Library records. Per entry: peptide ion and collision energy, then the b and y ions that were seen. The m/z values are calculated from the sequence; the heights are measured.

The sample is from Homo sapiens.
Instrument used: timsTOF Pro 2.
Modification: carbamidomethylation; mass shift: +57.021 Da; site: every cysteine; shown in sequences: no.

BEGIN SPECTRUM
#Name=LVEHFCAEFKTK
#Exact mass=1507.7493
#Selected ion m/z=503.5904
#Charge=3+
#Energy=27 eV
| No. | Product m/z | Height | Ion |
| :--- | :--- | :--- | :--- |
| 1 | 248.1605 | 427 | y2 |
| 2 | 313.6685 | 443 | b5++ |
| 3 | 376.2554 | 407 | y3 |
| 4 | 479.2613 | 515 | b4 |
| 5 | 515.7549 | 592 | y8++ |
| 6 | 523.3239 | 546 | y4 |
| 7 | 584.2844 | 649 | y9++ |
| 8 | 626.3297 | 299 | b5 |
| 9 | 648.8057 | 824 | y10++ |
| 10 | 652.3665 | 546 | y5 |
| 11 | 681.8292 | 386 | b11++ |
| 12 | 698.3399 | 999 | y11++ |
| 13 | 723.4036 | 438 | y6 |
| 14 | 786.3604 | 268 | b6 |
| 15 | 857.3975 | 180 | b7 |
| 16 | 883.4342 | 247 | y7 |
| 17 | 986.4400 | 216 | b8 |
| 18 | 1030.5027 | 639 | y8 |
| 19 | 1167.5615 | 232 | y9 |
END SPECTRUM

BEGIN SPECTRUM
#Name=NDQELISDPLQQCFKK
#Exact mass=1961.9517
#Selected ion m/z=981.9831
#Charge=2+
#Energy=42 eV
| No. | Product m/z | Height | Ion |
| :--- | :--- | :--- | :--- |
| 1 | 487.1783 | 607 | b4 |
| 2 | 600.2624 | 999 | b5 |
| 3 | 800.3785 | 468 | b7 |
| 4 | 1048.5608 | 797 | y8 |
| 5 | 1363.7039 | 911 | y11 |
END SPECTRUM

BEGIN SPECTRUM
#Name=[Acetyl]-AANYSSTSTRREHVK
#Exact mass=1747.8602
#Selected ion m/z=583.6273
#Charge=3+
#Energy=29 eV
| No. | Product m/z | Height | Ion |
| :--- | :--- | :--- | :--- |
| 1 | 299.1350 | 460 | b3 |
| 2 | 462.1983 | 999 | b4 |
| 3 | 557.3098 | 733 | y9++ |
| 4 | 600.8258 | 946 | y10++ |
| 5 | 644.3419 | 893 | y11++ |
| 6 | 725.8735 | 260 | y12++ |
| 7 | 782.8950 | 699 | y13++ |
| 8 | 818.4135 | 959 | y14++ |
END SPECTRUM

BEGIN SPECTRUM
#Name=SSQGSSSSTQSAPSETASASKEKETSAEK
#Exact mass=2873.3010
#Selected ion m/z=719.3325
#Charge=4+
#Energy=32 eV
| No. | Product m/z | Height | Ion |
| :--- | :--- | :--- | :--- |
| 1 | 360.1514 | 382 | b4 |
| 2 | 447.1834 | 523 | b5 |
| 3 | 534.2155 | 279 | b6 |
| 4 | 568.7933 | 386 | y10++ |
| 5 | 621.2474 | 352 | b7 |
| 6 | 647.8279 | 300 | y12++ |
| 7 | 683.3464 | 124 | y13++ |
| 8 | 798.3916 | 785 | y15++ |
| 9 | 809.3271 | 266 | b9 |
| 10 | 841.9076 | 497 | y16++ |
| 11 | 890.4340 | 999 | y17++ |
| 12 | 925.9525 | 227 | y18++ |
| 13 | 937.3857 | 270 | b10 |
| 14 | 969.4686 | 952 | y19++ |
| 15 | 1024.4177 | 382 | b11 |
| 16 | 1033.4978 | 51 | y20++ |
| 17 | 1084.0217 | 570 | y21++ |
END SPECTRUM

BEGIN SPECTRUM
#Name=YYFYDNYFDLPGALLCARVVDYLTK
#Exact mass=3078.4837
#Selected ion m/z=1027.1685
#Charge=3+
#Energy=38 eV
| No. | Product m/z | Height | Ion |
| :--- | :--- | :--- | :--- |
| 1 | 327.1339 | 628 | b2 |
| 2 | 474.2024 | 895 | b3 |
| 3 | 524.3079 | 530 | y4 |
| 4 | 612.8239 | 999 | y10++ |
| 5 | 637.2657 | 399 | b4 |
| 6 | 639.3348 | 197 | y5 |
| 7 | 725.9080 | 622 | y12++ |
| 8 | 752.2926 | 470 | b5 |
| 9 | 789.9373 | 611 | y14++ |
| 10 | 837.4716 | 584 | y7 |
| 11 | 838.4636 | 666 | y15++ |
| 12 | 866.3356 | 251 | b6 |
| 13 | 895.0057 | 448 | y16++ |
| 14 | 952.5192 | 562 | y17++ |
| 15 | 993.5728 | 349 | y8 |
| 16 | 1026.0533 | 780 | y18++ |
| 17 | 1029.3989 | 759 | b7 |
| 18 | 1107.5850 | 573 | y19++ |
| 19 | 1164.6064 | 420 | y20++ |
| 20 | 1176.4673 | 322 | b8 |
| 21 | 1222.1200 | 497 | y21++ |
| 22 | 1224.6405 | 224 | y10 |
| 23 | 1278.5989 | 393 | b21++ |
| 24 | 1303.6516 | 611 | y22++ |
| 25 | 1377.1858 | 426 | y23++ |
END SPECTRUM

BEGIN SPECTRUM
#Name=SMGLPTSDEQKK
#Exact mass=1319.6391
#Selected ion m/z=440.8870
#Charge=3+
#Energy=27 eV
| No. | Product m/z | Height | Ion |
| :--- | :--- | :--- | :--- |
| 1 | 276.1013 | 692 | b3 |
| 2 | 403.2664 | 552 | y3 |
| 3 | 466.7378 | 999 | y8++ |
| 4 | 523.2798 | 734 | y9++ |
| 5 | 532.3090 | 536 | y4 |
| 6 | 551.7906 | 619 | y10++ |
| 7 | 647.3359 | 354 | y5 |
| 8 | 734.3679 | 463 | y6 |
| 9 | 835.4156 | 458 | y7 |
| 10 | 932.4683 | 666 | y8 |
END SPECTRUM

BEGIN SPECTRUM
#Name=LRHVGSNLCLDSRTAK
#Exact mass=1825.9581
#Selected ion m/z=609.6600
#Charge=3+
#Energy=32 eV
| No. | Product m/z | Height | Ion |
| :--- | :--- | :--- | :--- |
| 1 | 270.1924 | 502 | b2 |
| 2 | 281.6690 | 584 | y5++ |
| 3 | 382.7117 | 552 | b7++ |
| 4 | 395.7245 | 429 | y7++ |
| 5 | 439.2538 | 602 | b8++ |
| 6 | 475.7398 | 543 | y8++ |
| 7 | 506.3198 | 301 | b4 |
| 8 | 519.2691 | 634 | b9++ |
| 9 | 532.2819 | 465 | y9++ |
| 10 | 562.3307 | 484 | y5 |
| 11 | 563.3412 | 424 | b5 |
| 12 | 575.8111 | 634 | b10++ |
| 13 | 589.3033 | 287 | y10++ |
| 14 | 632.8193 | 616 | y11++ |
| 15 | 633.3246 | 776 | b11++ |
| 16 | 650.3733 | 342 | b6 |
| 17 | 661.3301 | 456 | y12++ |
| 18 | 677.3577 | 643 | y6 |
| 19 | 710.8643 | 999 | y13++ |
| 20 | 764.4162 | 771 | b7 |
| 21 | 779.3937 | 410 | y14++ |
| 22 | 790.4418 | 702 | y7 |
| 23 | 805.4150 | 196 | b14++ |
| 24 | 840.9335 | 616 | b15++ |
| 25 | 877.5002 | 210 | b8 |
| 26 | 950.4724 | 424 | y8 |
| 27 | 1037.5309 | 356 | b9 |
| 28 | 1063.5564 | 497 | y9 |
| 29 | 1150.6150 | 297 | b10 |
| 30 | 1177.5994 | 306 | y10 |
| 31 | 1265.6420 | 228 | b11 |
| 32 | 1321.6528 | 520 | y12 |
END SPECTRUM

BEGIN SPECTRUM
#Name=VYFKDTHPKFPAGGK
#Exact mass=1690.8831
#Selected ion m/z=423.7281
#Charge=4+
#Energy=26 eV
| No. | Product m/z | Height | Ion |
| :--- | :--- | :--- | :--- |
| 1 | 261.1557 | 854 | y3 |
| 2 | 263.1390 | 970 | b2 |
| 3 | 332.1928 | 844 | y4 |
| 4 | 401.2345 | 921 | y8++ |
| 5 | 576.3140 | 902 | y6 |
| 6 | 577.8013 | 378 | y11++ |
| 7 | 641.8488 | 892 | y12++ |
| 8 | 653.3293 | 999 | b5 |
| 9 | 704.4090 | 679 | y7 |
| 10 | 715.3830 | 882 | y13++ |
| 11 | 754.3770 | 524 | b6 |
| 12 | 773.3961 | 330 | b14++ |
| 13 | 801.4617 | 999 | y8 |
| 14 | 938.5207 | 737 | y9 |
| 15 | 988.4887 | 669 | b8 |
| 16 | 1039.5684 | 359 | y10 |
END SPECTRUM

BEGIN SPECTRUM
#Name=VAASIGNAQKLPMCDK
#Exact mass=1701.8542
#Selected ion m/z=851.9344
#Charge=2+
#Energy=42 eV
| No. | Product m/z | Height | Ion |
| :--- | :--- | :--- | :--- |
| 1 | 242.1499 | 738 | b3 |
| 2 | 262.1397 | 717 | y2 |
| 3 | 329.1819 | 649 | b4 |
| 4 | 422.1704 | 455 | y3 |
| 5 | 442.2660 | 518 | b5 |
| 6 | 553.2109 | 298 | y4 |
| 7 | 650.2637 | 999 | y5 |
| 8 | 684.3675 | 654 | b8 |
| 9 | 763.3477 | 204 | y6 |
| 10 | 812.4261 | 345 | b9 |
| 11 | 891.4427 | 471 | y7 |
| 12 | 940.5211 | 371 | b10 |
| 13 | 1019.5012 | 282 | y8 |
| 14 | 1053.6051 | 816 | b11 |
| 15 | 1090.5383 | 288 | y9 |
| 16 | 1150.6578 | 267 | b12 |
| 17 | 1261.6028 | 555 | y11 |
| 18 | 1281.6984 | 549 | b13 |
| 19 | 1374.6868 | 235 | y12 |
| 20 | 1461.7189 | 256 | y13 |
| 21 | 1532.7560 | 502 | y14 |
END SPECTRUM

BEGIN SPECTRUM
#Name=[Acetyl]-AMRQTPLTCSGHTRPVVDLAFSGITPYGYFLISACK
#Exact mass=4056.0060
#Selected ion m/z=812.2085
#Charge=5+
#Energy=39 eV
| No. | Product m/z | Height | Ion |
| :--- | :--- | :--- | :--- |
| 1 | 307.1435 | 388 | y2 |
| 2 | 378.1806 | 425 | y3 |
| 3 | 465.2126 | 515 | y4 |
| 4 | 578.2966 | 679 | y5 |
| 5 | 630.3028 | 679 | b5 |
| 6 | 659.8287 | 768 | y11++ |
| 7 | 691.3807 | 611 | y6 |
| 8 | 727.3556 | 999 | b6 |
| 9 | 840.4396 | 515 | b7 |
| 10 | 967.9880 | 798 | b17++ |
| 11 | 1058.5339 | 574 | y9 |
| 12 | 1062.0295 | 611 | y19++ |
| 13 | 1082.0435 | 500 | b19++ |
| 14 | 1191.0963 | 186 | b21++ |
| 15 | 1234.6123 | 581 | b22++ |
| 16 | 1263.1230 | 432 | b23++ |
| 17 | 1318.6500 | 97 | y11 |
| 18 | 1319.6650 | 343 | b24++ |
END SPECTRUM

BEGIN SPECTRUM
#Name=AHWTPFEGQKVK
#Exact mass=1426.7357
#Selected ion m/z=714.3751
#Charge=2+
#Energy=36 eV
| No. | Product m/z | Height | Ion |
| :--- | :--- | :--- | :--- |
| 1 | 374.2762 | 724 | y3 |
| 2 | 395.1826 | 673 | b3 |
| 3 | 496.2303 | 928 | b4 |
| 4 | 593.2831 | 999 | b5 |
| 5 | 932.5200 | 622 | y8 |
| 6 | 1033.5676 | 795 | y9 |
| 7 | 1219.6470 | 907 | y10 |
END SPECTRUM

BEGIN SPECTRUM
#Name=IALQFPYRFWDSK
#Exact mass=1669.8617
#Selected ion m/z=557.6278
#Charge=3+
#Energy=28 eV
| No. | Product m/z | Height | Ion |
| :--- | :--- | :--- | :--- |
| 1 | 419.7140 | 347 | y6++ |
| 2 | 535.2511 | 172 | y4 |
| 3 | 549.7720 | 525 | y8++ |
| 4 | 623.3062 | 336 | y9++ |
| 5 | 687.3355 | 467 | y10++ |
| 6 | 719.3693 | 312 | b11++ |
| 7 | 743.8775 | 999 | y11++ |
| 8 | 779.3961 | 529 | y12++ |
| 9 | 1001.4839 | 354 | y7 |
| 10 | 1098.5367 | 292 | y8 |
| 11 | 1245.6051 | 209 | y9 |
END SPECTRUM

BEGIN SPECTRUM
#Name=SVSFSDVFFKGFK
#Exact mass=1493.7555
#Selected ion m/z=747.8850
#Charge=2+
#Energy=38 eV
| No. | Product m/z | Height | Ion |
| :--- | :--- | :--- | :--- |
| 1 | 274.1397 | 999 | b3 |
| 2 | 294.1812 | 768 | y2 |
| 3 | 351.2027 | 310 | y3 |
| 4 | 479.2976 | 305 | y4 |
| 5 | 508.2402 | 556 | b5 |
| 6 | 626.3661 | 384 | y5 |
| 7 | 722.3356 | 453 | b7 |
| 8 | 773.4344 | 167 | y6 |
| 9 | 872.5029 | 477 | y7 |
| 10 | 987.5298 | 551 | y8 |
| 11 | 1074.5619 | 886 | y9 |
| 12 | 1201.5887 | 305 | b11 |
| 13 | 1221.6302 | 404 | y10 |
| 14 | 1308.6624 | 231 | y11 |
| 15 | 1348.6572 | 315 | b12 |
END SPECTRUM